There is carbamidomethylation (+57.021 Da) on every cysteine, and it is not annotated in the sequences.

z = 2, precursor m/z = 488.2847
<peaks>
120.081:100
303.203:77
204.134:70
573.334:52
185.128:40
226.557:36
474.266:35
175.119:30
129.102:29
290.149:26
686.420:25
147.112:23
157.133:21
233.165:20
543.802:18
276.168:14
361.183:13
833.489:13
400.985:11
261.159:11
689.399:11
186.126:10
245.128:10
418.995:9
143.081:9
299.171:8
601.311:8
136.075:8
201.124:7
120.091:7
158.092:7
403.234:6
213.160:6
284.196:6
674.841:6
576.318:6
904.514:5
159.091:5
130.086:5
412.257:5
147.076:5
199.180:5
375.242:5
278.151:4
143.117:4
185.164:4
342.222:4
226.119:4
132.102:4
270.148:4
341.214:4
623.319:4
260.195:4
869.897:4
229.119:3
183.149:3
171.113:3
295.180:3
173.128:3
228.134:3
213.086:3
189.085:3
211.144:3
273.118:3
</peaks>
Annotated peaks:
y1 +R 175.119
y3 +AD 361.183
y4 +I 474.266
y5 +V 573.334
y7 +FL 833.489
y8 +A 904.514
b2 +AA 143.081
b3 +F 290.149
b4 +L 403.234
b7 +VIA 686.420
y1-NH3 158.092
y2-NH3 273.118
a4 375.242
VIA internal 284.196
F immonium 120.081
Suggested sequence: AAFLVIADR, 0.99
Mods: none | Monoisotopic mass: 974.5549 Da | Error: -0.1 ppm | Share of listed intensity explained: 37% | Cleavages seen: 8 of 8 | Stretches of unproven order: none

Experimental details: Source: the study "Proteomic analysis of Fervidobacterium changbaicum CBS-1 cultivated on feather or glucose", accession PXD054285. Organism(s): Fervidobacterium changbaicum. Comparative shotgun proteomics of the thermophilic bacterium Fervidobacterium changbaicum CBS-1 grown anaerobically on chicken feather or glucose as sole carbon source. Cellular proteome and exoproteome were analysed to find enzymes involved in feather keratin degradation. Digestion enzyme: trypsin. The spectra were recorded on Orbitrap Exploris 480.